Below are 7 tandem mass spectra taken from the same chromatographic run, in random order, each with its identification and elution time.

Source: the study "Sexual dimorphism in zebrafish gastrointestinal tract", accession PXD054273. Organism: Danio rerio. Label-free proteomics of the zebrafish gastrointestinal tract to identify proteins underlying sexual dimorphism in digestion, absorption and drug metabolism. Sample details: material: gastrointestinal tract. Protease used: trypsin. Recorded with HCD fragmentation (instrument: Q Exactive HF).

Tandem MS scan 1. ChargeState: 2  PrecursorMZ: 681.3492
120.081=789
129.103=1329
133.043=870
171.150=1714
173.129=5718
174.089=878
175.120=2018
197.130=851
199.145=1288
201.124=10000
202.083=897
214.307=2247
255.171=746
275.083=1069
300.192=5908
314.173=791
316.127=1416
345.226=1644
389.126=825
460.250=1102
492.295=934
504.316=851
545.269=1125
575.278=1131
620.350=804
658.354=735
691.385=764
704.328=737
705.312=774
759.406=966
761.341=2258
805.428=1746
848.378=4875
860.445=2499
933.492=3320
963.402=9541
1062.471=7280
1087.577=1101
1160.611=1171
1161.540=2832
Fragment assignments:
- 120.081: imm(F)
- 174.089: a2
- 175.120: y1
- 202.083: b2
- 316.127: b4
- 345.226: y3
- 492.295: y4
- 620.350: y5
- 691.385: y6
- 805.428: y7
- 933.492: y8
- 1160.611: y11
What it could be:
- NSGGIQNAQFGIR (0.99)
Probable co-eluting peptide: SLVVDSGEDDLGR, 2+, precursor 681.33. Ions: b2 201.124, b3 300.192, y4 460.250, y5 575.278, y7 761.341, y8 848.378, y9 963.402, y10 1062.471, y11 1161.540
Recorded at 33.8 min

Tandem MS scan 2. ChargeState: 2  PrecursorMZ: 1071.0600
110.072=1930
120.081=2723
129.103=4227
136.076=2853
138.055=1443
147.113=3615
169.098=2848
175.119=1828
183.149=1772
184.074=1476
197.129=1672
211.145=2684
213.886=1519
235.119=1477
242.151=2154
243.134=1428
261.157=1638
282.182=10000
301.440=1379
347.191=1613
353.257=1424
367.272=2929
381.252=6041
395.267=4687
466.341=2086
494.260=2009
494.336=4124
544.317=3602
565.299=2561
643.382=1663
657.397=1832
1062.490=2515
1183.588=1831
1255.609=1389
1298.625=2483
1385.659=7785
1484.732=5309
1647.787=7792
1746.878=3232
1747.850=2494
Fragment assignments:
- 120.081: imm(F)
- 129.103: y1-H2O
- 136.076: imm(Y)
- 147.113: y1
- 169.098: int PA
- 183.149: a2
- 211.145: b2
- 282.182: b3
- 347.191: y3
- 367.272: a4
- 381.252: int PALV
- 395.267: b4
- 466.341: a5
- 494.260: y4
- 494.336: b5
- 544.317: int PALVY
- 565.299: y5
- 643.382: int PALVYV
- 657.397: b6
- 1183.588: y10
- 1298.625: y11
- 1385.659: y12
- 1484.732: y13
- 1647.787: y14
- 1746.878: y15
What it could be:
- IPALVYVSDEQTFLAFAEK (0.99)
Recorded at 74.2 min

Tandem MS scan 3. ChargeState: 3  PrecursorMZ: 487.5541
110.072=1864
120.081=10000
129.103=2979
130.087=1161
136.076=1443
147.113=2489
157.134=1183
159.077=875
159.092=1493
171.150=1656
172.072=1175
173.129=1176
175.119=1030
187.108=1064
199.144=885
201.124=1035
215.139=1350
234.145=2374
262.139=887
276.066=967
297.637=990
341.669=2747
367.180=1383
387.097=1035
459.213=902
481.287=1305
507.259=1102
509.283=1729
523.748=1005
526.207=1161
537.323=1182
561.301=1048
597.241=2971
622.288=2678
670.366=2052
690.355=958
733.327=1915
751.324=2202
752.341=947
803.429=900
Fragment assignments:
- 110.072: imm(H)
- 129.103: y1-H2O
- 130.087: y1-NH3
- 147.113: y1
- 159.092: imm(W)
- 234.145: y2
- 507.259: y4
- 526.207: b4
- 597.241: b5
- 622.288: y5
- 733.327: y6-H2O
- 751.324: y6
What it could be:
- SWHDALEDC(cam)ISK (0.99)
Recorded at 44.3 min

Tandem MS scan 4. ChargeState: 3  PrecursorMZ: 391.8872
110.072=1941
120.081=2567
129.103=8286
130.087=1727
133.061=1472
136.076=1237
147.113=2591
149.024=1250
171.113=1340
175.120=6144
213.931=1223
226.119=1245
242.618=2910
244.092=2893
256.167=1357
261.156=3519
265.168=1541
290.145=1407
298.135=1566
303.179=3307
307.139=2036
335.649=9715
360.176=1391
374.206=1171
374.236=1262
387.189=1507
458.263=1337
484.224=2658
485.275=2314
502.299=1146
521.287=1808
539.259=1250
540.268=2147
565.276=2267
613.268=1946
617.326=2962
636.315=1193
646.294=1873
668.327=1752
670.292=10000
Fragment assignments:
- 129.103: y1-H2O
- 130.087: y1-NH3
- 147.113: y1
- 261.156: y2
- 458.263: b4
- 485.275: y4-NH3
- 502.299: y4
- 617.326: y5
What it could be:
- VKETVDQINK (0.99)
Recorded at 8.8 min

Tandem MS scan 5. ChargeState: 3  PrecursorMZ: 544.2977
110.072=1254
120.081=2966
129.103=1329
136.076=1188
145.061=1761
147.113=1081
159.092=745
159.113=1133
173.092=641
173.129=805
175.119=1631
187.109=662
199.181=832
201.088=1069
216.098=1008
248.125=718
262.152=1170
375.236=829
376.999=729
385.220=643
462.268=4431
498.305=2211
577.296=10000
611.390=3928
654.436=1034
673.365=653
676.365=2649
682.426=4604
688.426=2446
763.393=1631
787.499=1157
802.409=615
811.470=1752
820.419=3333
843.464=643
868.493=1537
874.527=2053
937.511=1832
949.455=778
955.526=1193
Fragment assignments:
- 145.061: int GS
- 159.113: int SV-CO
- 173.092: int AE-CO
- 175.119: y1
- 187.109: int SV
- 201.088: int AE
- 262.152: y2
- 375.236: y3
- 385.220: b3
- 462.268: y4
- 498.305: b4
- 577.296: y5
- 611.390: b5
- 654.436: a6
- 676.365: y6
- 682.426: b6
- 763.393: y7
- 802.409: y8-H2O
- 811.470: b7
- 820.419: y8
- 868.493: b8
- 937.511: b9-H2O
- 949.455: y9
- 955.526: b9
What it could be:
- IRDLLAEGSVDSLSR (0.99)
Recorded at 49.0 min

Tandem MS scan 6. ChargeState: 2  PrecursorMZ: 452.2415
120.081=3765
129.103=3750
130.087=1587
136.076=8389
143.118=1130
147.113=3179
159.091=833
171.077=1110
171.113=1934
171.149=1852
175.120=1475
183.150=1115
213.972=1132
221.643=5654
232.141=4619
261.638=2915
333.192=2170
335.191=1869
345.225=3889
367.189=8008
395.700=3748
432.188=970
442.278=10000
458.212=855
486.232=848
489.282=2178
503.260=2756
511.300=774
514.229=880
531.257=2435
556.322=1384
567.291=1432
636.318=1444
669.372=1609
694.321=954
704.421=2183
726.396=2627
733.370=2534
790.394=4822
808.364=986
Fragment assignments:
- 129.103: y1-H2O
- 130.087: y1-NH3
- 143.118: a2
- 147.113: y1
- 159.091: imm(W)
- 171.113: b2
- 333.192: y2
- 335.191: y6-CH4SO++
- 367.189: y6++
- 395.700: y7++
- 489.282: y4
- 636.318: y5
- 669.372: y6-CH4SO
- 726.396: y7-CH4SO
- 733.370: y6
- 790.394: y7
What it could be:
- LGPM(ox)GVWK (0.99)
Recorded at 31.2 min

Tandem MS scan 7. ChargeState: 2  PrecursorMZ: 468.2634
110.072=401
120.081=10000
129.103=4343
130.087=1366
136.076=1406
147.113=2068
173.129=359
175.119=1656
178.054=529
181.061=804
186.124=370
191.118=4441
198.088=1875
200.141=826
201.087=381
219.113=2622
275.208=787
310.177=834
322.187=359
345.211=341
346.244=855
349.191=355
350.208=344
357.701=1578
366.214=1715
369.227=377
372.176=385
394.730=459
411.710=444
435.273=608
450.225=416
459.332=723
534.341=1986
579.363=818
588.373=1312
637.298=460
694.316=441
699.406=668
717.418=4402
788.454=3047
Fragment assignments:
- 120.081: imm(F)
- 129.103: y1-H2O
- 130.087: y1-NH3
- 147.113: y1
- 191.118: a2
- 200.141: int AK
- 201.087: int AE
- 219.113: b2
- 275.208: y2
- 346.244: y3
- 350.208: y6-H2O++
- 372.176: int EEI
- 394.730: y7++
- 459.332: y4
- 588.373: y5
- 699.406: y6-H2O
- 717.418: y6
- 788.454: y7
What it could be:
- FAEEIAKK (0.99)
Recorded at 9.9 min